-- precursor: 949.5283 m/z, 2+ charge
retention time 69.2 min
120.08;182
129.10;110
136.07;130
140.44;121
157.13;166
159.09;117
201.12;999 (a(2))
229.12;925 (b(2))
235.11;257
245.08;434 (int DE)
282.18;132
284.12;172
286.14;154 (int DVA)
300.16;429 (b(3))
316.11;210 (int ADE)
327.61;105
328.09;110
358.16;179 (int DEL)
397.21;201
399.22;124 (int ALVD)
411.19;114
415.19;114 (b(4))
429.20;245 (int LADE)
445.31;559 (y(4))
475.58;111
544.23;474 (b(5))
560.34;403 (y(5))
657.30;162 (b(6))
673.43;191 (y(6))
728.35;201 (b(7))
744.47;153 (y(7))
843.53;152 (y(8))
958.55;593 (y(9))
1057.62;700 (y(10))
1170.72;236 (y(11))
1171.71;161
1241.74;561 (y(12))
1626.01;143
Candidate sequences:
  DLADELALVDVALDKLKG 99%
Mods: none
Formula: C84H144N20O29
Theoretical neutral mass: 1897.0408 Da
Error: +0.7 ppm
Share of listed intensity explained: 78%
Cleavages seen: 13 of 17
Source protein: L-lactate dehydrogenase C chain (LDHC, P07864)
Protein positions: 43-60
Species: Homo sapiens
Neutral mass: 1897.042 Da

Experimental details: The specimen is from Homo sapiens. Sample conditions: material: ejaculated spermatozoa. Which fragmentation method? HCD.